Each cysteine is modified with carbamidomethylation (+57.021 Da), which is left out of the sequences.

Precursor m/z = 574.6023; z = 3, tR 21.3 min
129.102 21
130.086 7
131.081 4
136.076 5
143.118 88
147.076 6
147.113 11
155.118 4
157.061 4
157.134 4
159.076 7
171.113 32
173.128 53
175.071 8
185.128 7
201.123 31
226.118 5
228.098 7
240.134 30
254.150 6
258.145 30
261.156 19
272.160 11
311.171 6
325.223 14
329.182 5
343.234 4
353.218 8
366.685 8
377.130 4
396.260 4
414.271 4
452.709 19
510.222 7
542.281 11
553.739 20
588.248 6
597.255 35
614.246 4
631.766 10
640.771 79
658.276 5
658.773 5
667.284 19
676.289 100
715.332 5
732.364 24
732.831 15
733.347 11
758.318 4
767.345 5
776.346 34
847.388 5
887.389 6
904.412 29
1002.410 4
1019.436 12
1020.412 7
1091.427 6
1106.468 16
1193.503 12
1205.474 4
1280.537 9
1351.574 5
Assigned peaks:
676.289 → y13²⁺
143.118 → a2
640.771 → y12²⁺
173.128 → LS-CO internal
597.255 → y11²⁺
776.346 → y15²⁺
171.113 → b2
201.123 → LS internal
258.145 → b3
240.134 → b3-H2O
904.412 → y8
732.364 → y6
129.102 → y1-H2O
553.739 → y10²⁺
261.156 → y2
667.284 → y13-H2O²⁺
452.709 → y8²⁺
1106.468 → y10
732.831 → y14²⁺
1193.503 → y11
1019.436 → y9
147.113 → y1
272.160 → SLA internal
631.766 → y12-H2O²⁺
1280.537 → y12
366.685 → y6²⁺
353.218 → b4-H2O
175.071 → SS internal
510.222 → y9²⁺
185.128 → LA internal
159.076 → AS internal
130.086 → y1-NH3
147.076 → SS-CO internal
588.248 → y11-H2O²⁺
887.389 → y8-NH3
254.150 → SLA-H2O internal
1351.574 → y13
715.332 → y6-NH3
767.345 → y15-H2O²⁺
847.388 → y7
157.134 → LA-CO internal
1002.410 → y9-NH3
157.061 → SS-H2O internal
131.081 → y2²⁺
377.130 → SSSD internal
Interpretation: GLSLASSSDGDGREENK [0.99]
PTMs: none; Error: -0.8 ppm; Measured neutral mass: 1720.785 Da

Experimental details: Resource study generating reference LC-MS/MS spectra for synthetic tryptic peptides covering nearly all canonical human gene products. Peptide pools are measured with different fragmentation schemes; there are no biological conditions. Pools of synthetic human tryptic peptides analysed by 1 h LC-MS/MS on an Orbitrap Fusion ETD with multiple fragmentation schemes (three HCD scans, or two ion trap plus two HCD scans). Sample details: run type: standard. The fragments were produced by HCD. These are synthetic peptides, not a digest.